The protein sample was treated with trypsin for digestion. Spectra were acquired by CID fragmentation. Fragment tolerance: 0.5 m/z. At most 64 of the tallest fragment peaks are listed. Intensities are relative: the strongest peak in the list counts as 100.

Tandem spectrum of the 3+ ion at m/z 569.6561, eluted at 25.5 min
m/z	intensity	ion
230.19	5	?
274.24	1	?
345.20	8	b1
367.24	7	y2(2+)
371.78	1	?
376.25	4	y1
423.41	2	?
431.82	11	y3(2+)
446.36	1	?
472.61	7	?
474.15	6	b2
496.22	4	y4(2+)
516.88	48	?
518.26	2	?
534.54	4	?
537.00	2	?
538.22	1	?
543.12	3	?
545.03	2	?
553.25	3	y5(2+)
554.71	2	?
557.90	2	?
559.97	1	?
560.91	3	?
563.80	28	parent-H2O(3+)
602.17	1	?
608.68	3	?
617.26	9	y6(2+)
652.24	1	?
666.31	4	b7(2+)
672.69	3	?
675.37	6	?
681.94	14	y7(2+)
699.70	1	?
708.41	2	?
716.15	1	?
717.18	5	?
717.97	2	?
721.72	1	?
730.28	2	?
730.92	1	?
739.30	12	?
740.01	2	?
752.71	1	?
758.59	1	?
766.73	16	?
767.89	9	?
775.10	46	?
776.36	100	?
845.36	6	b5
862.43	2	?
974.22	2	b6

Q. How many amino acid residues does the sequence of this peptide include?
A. 8 residues long.

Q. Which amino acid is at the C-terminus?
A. Lysine, symbol K.

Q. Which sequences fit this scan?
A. [+229.1629]-DEQNEEK[+229.1629]K[+229.1629]
Reliability: high
Alternatives: -

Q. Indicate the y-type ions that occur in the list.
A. y1, y2, y3, y4, y5, y6 and y7.

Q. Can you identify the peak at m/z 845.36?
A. The peak at m/z 845.36 belongs to b5, i.e. the first 5 residues (DEQNE), charge 1+.

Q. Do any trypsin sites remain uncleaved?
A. n = 1; after K7.

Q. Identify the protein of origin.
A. Myosin-10 (Myh10, Q61879), residues 1584 to 1591.